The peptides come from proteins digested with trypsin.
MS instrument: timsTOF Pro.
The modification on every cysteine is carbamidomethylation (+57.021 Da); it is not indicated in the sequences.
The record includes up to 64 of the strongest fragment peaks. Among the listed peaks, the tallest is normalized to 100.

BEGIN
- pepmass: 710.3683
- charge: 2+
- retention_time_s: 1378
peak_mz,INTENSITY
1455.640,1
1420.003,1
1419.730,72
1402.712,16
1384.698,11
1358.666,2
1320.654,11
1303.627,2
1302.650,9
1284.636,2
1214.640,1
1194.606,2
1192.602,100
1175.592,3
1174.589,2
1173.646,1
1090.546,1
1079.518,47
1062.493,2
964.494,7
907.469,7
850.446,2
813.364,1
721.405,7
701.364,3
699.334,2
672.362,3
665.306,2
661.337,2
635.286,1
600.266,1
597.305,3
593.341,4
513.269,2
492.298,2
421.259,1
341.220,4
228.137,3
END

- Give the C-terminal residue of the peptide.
  Arginine [R].

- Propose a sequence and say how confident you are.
  VQLN(deam)GGEQTAFVR (prob. 99%)

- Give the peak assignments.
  {"y11": 1192.602, "p": 1419.730, "y10": 1079.518, "y12": 1320.654, "y12-H2O": 1302.650, "y9": 964.494, "y6": 721.405, "y8": 907.469, "y5": 593.341, "b3": 341.220, "b2": 228.137, "p-H2O++": 701.364, "y7": 850.446, "b5": 513.269, "y12-NH3": 1303.627, "y4": 492.298, "y11-H2O": 1174.589, "b7": 699.334, "y10-NH3": 1062.493, "y3": 421.259}

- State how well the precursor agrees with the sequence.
  The m/z should be 710.3650 in theory, so the error is +4.7 ppm.

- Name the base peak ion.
  m/z 1192.602: y11, the last 11 residues (LNGGEQTAFVR), charge 1+.